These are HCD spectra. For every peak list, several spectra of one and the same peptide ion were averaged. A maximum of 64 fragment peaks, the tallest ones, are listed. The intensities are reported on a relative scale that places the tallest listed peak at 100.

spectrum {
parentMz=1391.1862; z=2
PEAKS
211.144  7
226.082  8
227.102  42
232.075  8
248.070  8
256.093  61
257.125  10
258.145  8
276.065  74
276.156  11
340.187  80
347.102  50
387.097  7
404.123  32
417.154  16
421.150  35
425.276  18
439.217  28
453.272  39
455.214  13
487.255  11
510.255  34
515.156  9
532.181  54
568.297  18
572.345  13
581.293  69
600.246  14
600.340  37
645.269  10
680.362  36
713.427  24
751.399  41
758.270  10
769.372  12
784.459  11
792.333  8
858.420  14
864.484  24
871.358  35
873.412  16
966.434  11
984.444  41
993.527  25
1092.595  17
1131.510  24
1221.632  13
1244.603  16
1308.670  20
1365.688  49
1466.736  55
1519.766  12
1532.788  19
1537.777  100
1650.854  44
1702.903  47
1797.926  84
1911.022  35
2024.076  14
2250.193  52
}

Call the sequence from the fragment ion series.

With a charge of 2+, the precursor at m/z 1391.1862 amounts to 2780.358 Da as a neutral molecule.

y series, read from the C-terminus, beginning at water plus a proton (19.018):
y2 276.156: +257.138 = maybe E + K, or R + T; order not shown
y3 439.217: +163.061 = Y
y4 510.255: +71.038 = A
y5 581.293: +71.038 = A
y6 680.362: +99.069 = V
y7 751.399: +71.037 = A
y8 864.484: +113.085 = L/I
y9 993.527: +129.043 = E
y10 1092.595: +99.068 = V
y11 1221.632: +129.037 = E
y12 1308.670: +87.038 = S
y13 1365.688: +57.018 = G
y14 1466.736: +101.048 = T
y15 1537.777: +71.041 = A
y16 1650.854: +113.077 = L/I
y17 1797.926: +147.072 = F
y18 1911.022: +113.096 = L/I
y(n) 2250.193: +339.171 = residues not identified by this step
The last y ion falls 531.17 short of MH+, which corresponds to residues not identified by this step

b ladder from the N-terminus, baseline proton = 1.007:
b(n) 276.065: +275.058 = residues not identified by this step
b(n) 347.102: +71.037 = A
b(n) 404.123: +57.021 = G
b(n) 532.181: +128.058 = Q
b(n) 758.270: +226.089 = maybe E + P; order not shown
b(n) 871.358: +113.088 = L/I
b(n) 984.444: +113.086 = L/I
b(n) 1131.510: +147.066 = F
b(n) 1244.603: +113.093 = L/I

These steps get as far as (275.058 Da)AGQ(226.089 Da)LLFLATGSEVELAVAAY(257.138 Da), leaving the gaps open. Leu and Ile weigh the same, so both are written L.

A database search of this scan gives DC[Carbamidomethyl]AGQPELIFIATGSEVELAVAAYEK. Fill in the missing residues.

275.058 = DC[Carbamidomethyl] (calculated 275.058)
226.089 = PE (calculated 226.095)
257.138 = EK (calculated 257.138)
Whole peptide: calculated 2780.358 Da, measured 2780.358.

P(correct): 99%
Matched peaks: y(15)+ = 1537.78, y(17)+ = 1797.93, int(PEL) = 340.19, b(2)+ = 276.07, y(5)+ = 581.29, y(14)+ = 1466.74, b(5)+ = 532.18, y(21)+ = 2250.19, b(3)+ = 347.10, y(13)+ = 1365.69, y(16)+ = 1650.85, int(PE) = 227.10, b(9)+ = 984.44, y(7)+ = 751.40, int(PELI) = 453.27, int(PELIF) = 600.34, y(6)+ = 680.36, y(18)+ = 1911.02, b(8)+ = 871.36, y(4)+ = 510.26, b(4)+ = 404.12, y(3)+ = 439.22, y(9)+ = 993.53, b(10)+ = 1131.51, y(8)+ = 864.48, int(PELIFI) = 713.43, y(12)+ = 1308.67, y(10)+ = 1092.60, int(C[Carbamidomethyl]AGQ) = 417.15, b(11)+ = 1244.60, y(19)+ = 2024.08, y(11)+ = 1221.63, y(15)-H2O+ = 1519.77, y(2)+ = 276.16, b(9)-H2O+ = 966.43, int(AGQ) = 257.13, b(7)+ = 758.27, b(5)-NH3+ = 515.16, a(2)+ = 248.07, int(C[Carbamidomethyl]A) = 232.08, y(2)-H2O+ = 258.15